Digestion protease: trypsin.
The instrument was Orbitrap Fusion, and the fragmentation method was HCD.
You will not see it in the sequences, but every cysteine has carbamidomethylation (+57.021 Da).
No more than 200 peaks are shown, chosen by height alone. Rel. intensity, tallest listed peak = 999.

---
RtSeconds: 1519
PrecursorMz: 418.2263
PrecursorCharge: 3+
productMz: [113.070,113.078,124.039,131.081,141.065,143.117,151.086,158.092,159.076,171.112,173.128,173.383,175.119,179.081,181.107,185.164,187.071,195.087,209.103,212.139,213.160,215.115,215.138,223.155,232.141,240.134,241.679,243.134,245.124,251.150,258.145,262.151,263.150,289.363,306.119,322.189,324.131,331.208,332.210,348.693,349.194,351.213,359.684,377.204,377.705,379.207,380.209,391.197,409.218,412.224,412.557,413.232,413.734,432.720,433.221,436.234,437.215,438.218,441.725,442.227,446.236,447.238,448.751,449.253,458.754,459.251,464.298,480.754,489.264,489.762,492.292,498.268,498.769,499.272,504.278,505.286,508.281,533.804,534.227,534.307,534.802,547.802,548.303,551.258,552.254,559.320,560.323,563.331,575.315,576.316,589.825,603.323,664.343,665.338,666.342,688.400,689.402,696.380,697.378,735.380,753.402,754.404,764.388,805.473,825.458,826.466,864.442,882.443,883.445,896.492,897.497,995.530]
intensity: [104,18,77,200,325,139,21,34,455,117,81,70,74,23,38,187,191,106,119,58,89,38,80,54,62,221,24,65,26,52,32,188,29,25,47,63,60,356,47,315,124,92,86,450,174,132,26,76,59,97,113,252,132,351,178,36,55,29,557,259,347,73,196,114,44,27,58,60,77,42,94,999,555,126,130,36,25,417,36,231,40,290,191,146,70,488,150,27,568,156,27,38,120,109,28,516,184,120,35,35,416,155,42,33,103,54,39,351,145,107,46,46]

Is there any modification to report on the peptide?
Modifications to report: none.

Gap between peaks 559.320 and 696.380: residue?
The gap is 137.060, which matches histidine (H), residue mass 137.059.

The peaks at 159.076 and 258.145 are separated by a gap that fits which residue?
They sit 99.069 apart, and that matches valine (V) (residue mass 99.068).

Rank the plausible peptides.
1. GTVLEGHLDVGR, probability 99%

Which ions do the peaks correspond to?
- 131.081: a2
- 141.065: b2-H2O
- 158.092: y1-NH3
- 159.076: b2
- 175.119: y1
- 185.164: int. VL-CO
- 195.087: int. GH
- 213.160: int. VL
- 215.115: y2-NH3
- 215.138: int. LE-CO
- 223.155: int. HL-CO
- 232.141: y2
- 240.134: b3-H2O
- 243.134: int. LE
- 251.150: int. HL
- 258.145: b3
- 306.119: int. EGH-H2O
- 324.131: int. EGH
- 331.208: y3
- 332.210: y3 iso1
- 348.693: y6^2
- 349.194: y6^2 iso1
- 377.204: y7^2
- 377.705: y7^2 iso1
- 412.224: parent-H2O^3
- 412.557: parent-H2O^3 iso1
- 432.720: y8-H2O^2
- 433.221: y8-H2O^2 iso1
- 437.215: int. LEGH
- 438.218: int. LEGH iso1
- 441.725: y8^2
- 442.227: y8^2 iso1
- 446.236: y4
- 447.238: y4 iso1
- 489.264: y9-H2O^2
- 489.762: y9-H2O^2 iso1
- 498.268: y9^2
- 498.769: y9^2 iso1
- 499.272: y9^2 iso2
- 547.802: y10^2
- 548.303: y10^2 iso1
- 559.320: y5
- 560.323: y5 iso1
- 696.380: y6
- 697.378: y6 iso1
- 753.402: y7
- 754.404: y7 iso1
- 882.443: y8
- 883.445: y8 iso1
- 995.530: y9
Apparently also in the isolation window: GEGIAHIALESR, charge 3, m/z 418.23; its peaks: b2 187.071, y2 262.151, y3 391.197, y4 504.278, y5 575.315, y6 688.400, y7 825.458, y8 896.492